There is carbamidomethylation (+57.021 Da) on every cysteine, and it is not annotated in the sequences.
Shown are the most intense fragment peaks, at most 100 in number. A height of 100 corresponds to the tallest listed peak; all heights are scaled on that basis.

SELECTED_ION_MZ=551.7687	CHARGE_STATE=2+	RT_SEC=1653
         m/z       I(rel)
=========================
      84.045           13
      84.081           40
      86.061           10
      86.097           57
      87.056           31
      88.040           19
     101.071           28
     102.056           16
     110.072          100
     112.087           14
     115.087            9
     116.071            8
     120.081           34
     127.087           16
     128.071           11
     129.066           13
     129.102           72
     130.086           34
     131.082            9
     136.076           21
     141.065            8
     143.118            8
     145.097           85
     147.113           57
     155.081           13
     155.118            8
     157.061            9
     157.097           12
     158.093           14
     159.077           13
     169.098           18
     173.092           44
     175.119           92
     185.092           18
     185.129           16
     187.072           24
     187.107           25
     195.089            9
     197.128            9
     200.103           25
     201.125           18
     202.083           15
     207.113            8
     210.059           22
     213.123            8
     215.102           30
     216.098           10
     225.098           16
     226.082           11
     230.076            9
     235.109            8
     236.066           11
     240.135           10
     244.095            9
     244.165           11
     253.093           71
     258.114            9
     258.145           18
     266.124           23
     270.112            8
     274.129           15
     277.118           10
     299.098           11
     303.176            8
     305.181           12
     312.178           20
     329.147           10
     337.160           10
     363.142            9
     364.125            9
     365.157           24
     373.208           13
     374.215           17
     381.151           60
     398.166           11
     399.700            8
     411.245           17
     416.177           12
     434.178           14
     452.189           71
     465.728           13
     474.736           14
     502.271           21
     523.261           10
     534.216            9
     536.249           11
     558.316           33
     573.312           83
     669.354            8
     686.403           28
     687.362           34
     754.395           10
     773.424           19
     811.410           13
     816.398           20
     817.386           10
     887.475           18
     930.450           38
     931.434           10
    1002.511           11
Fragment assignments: y1 +R 175.119, y2 +H 312.178, y3 +V 411.245, y4 +F 558.316, y5 +E 687.362, y6 +E 816.398, y7 +N 930.450, y7(2+) 465.728, b2 +TA 173.092, b4 +NE 416.177, y1-NH3 158.093, y5-H2O 669.354, y6-H2O(2+) 399.700, b2-H2O 155.081, b3-NH3 270.112, b4-H2O 398.166, a2 145.097, immonium E-H2O 84.045, immonium N 87.056, immonium E 102.056, immonium H 110.072, immonium R-NH3 112.087, immonium F 120.081
Possible identities: {"TANEEFVHR": "99%"}
Molecular formula: C47H71N15O16; Calculated mass: 1101.5203 Da; Mass error: +2.3 ppm; Organism: Caenorhabditis elegans; Neutral mass: 1101.523 Da; Residues whose order the peaks leave open: T1-A2

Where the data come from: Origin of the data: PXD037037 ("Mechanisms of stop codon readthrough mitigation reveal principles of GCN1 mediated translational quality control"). Species in the dataset: Caenorhabditis elegans and Homo sapiens. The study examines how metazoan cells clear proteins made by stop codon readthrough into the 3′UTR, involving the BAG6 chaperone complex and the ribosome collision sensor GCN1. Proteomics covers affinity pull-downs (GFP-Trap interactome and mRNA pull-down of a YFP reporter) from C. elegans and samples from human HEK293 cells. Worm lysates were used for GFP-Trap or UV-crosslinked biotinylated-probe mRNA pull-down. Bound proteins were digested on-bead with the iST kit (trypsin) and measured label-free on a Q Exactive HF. Protein cleavage by trypsin. The fragmentation method was HCD, and the measurements were made on Q Exactive HF.